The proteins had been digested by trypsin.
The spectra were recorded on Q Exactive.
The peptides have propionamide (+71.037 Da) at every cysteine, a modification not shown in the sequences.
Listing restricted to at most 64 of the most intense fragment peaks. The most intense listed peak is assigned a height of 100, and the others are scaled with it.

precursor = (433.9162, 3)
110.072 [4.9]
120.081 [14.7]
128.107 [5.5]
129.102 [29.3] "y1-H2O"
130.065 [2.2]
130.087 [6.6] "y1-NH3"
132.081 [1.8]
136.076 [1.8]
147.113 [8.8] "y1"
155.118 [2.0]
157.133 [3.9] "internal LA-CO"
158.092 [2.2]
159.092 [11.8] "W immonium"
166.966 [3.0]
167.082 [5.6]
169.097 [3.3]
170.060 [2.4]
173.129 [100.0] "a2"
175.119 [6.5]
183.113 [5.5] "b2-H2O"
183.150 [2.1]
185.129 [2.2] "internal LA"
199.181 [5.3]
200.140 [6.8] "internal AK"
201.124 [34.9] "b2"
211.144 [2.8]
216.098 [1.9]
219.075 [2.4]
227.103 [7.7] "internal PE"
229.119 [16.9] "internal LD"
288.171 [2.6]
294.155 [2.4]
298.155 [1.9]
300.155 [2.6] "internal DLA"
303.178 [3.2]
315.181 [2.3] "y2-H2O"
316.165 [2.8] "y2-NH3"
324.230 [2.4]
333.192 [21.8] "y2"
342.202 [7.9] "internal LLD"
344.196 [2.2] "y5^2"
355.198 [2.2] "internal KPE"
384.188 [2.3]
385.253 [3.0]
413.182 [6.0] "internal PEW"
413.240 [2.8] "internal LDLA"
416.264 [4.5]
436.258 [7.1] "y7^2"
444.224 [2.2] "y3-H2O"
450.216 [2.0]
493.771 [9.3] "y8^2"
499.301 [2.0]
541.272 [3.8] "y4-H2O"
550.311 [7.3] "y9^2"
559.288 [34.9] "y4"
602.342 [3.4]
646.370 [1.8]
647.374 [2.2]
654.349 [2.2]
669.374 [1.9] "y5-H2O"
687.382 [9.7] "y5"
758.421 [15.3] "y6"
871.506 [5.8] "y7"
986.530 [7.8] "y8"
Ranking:
- SLLDLAKPEWK, probability 99%
Molecular formula: C61H98N14O17
Theoretical neutral mass: 1298.7234 Da
Precursor mass error: +2.6 ppm
Explained intensity: 79%